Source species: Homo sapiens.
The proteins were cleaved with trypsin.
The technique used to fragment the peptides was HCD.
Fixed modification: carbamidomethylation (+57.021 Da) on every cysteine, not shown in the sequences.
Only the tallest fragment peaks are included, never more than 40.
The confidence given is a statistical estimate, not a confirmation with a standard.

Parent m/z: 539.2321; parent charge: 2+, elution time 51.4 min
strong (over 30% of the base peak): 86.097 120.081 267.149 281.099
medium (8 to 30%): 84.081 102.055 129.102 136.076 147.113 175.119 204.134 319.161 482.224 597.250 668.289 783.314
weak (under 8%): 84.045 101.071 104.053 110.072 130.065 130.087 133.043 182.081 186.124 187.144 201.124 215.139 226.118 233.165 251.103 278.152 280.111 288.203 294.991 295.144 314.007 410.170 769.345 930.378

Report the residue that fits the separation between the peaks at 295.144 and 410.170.
The gap comes to 115.026. The residue that fits is aspartate (D), residue mass 115.027.

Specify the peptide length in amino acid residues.
Residues: 9.

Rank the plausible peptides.
1. FFDAN(deam)YDGK	99%

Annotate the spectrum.
immonium K-NH3	84.081
immonium F	120.081
y(1)-H2O	129.102
y(1)-NH3	130.087
immonium Y	136.076
y(1)	147.113
y(2)-H2O	186.124
y(2)	204.134
a(2)	267.149
b(2)	295.144
y(3)	319.161
b(3)	410.170
y(4)	482.224
y(5)	597.250
y(6)	668.289
y(7)	783.314
y(8)	930.378

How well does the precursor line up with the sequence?
From the calculated m/z, 539.2298, an error of +4.2 ppm follows.